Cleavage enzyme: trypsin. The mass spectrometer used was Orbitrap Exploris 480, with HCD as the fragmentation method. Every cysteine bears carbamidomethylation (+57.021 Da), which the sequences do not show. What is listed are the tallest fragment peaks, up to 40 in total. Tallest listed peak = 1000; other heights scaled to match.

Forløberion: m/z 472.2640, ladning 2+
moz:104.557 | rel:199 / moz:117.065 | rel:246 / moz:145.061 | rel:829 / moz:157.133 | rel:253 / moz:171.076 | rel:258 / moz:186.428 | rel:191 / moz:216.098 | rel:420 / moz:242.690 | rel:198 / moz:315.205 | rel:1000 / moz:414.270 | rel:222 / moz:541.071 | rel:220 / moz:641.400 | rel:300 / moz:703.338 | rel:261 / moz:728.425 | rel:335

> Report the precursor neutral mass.
Neutral mass: 942.513 Da; formula: (m/z − 1.00728) × 2.

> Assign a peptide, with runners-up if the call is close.
SGASGAVVPAK - 99%

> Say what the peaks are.
* 117.065 = a2
* 145.061 = b2
* 216.098 = b3
* 315.205 = y3
* 414.270 = y4
* 641.400 = y7
* 728.425 = y8

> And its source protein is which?
Calcium-binding mitochondrial carrier protein Aralar1 (BV898_00805, A0A1W0XC81, Hypsibius exemplaris), residues 34 to 44.

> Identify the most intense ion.
Peak m/z 315.205 -> y3: the last 3 residues (PAK), charge 1+.

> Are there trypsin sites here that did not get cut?
No, none.